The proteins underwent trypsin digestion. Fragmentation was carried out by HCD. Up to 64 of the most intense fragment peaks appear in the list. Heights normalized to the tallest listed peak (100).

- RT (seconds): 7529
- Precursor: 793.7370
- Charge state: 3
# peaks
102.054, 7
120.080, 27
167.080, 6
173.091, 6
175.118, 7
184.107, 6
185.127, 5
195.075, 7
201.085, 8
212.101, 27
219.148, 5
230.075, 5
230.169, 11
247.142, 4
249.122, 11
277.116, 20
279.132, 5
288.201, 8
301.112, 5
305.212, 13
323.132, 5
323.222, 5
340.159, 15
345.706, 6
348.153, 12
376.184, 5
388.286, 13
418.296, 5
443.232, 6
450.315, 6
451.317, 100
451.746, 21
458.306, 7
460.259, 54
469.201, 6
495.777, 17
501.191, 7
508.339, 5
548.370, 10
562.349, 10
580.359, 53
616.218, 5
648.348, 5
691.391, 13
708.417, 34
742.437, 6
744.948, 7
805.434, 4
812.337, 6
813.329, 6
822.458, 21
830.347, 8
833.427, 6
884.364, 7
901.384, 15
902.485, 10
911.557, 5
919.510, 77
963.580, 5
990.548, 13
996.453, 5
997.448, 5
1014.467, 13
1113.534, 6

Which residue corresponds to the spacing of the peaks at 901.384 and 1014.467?
Here the gap is 113.083, a match for leucine or isoleucine (L/I) with its residue mass of 113.084.

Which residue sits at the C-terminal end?
The residue is lysine (K).

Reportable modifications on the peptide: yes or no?
Yes, the peptide carries a TMTpro tag on K19.

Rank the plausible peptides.
AEDNADTLALVFEAPNQEK(tmtpro)
Est. probability: 0.99

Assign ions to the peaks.
102.054 -> immonium E; 120.080 -> immonium F; 173.091 -> a2; 184.107 -> internal-PN-CO; 185.127 -> internal-LA; 201.085 -> b2; 212.101 -> internal-PN; 219.148 -> internal-VF-CO; 230.075 -> internal-DN; 247.142 -> internal-VF; 249.122 -> internal-FE-CO; 277.116 -> internal-FE; 301.112 -> internal-DNA; 305.212 -> tag ion; 340.159 -> internal-PNQ; 345.706 -> y3-H2O^2; 348.153 -> internal-FEA; 376.184 -> internal-VFE; 451.317 -> y1; 451.746 -> y5-NH3^2; 460.259 -> y5^2; 469.201 -> internal-PNQE; 495.777 -> y6^2; 501.191 -> b5; 562.349 -> y2-H2O; 580.359 -> y2; 616.218 -> b6; 691.391 -> y3-NH3; 708.417 -> y3; 805.434 -> y4-NH3; 812.337 -> b8-H2O; 813.329 -> b8-NH3; 822.458 -> y4; 830.347 -> b8; 884.364 -> b9-NH3; 901.384 -> b9; 902.485 -> y5-NH3; 919.510 -> y5; 990.548 -> y6; 996.453 -> b10-H2O; 997.448 -> b10-NH3; 1014.467 -> b10; 1113.534 -> b11

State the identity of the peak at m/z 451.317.
The signal at m/z 451.317 corresponds to y1, namely the last residue (K), charge 1+.

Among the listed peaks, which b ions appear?
b2, b5, b6, b8, b9, b10 and b11.

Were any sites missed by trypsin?
There are none.

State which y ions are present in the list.
y1, y2, y3, y4, y5 and y6.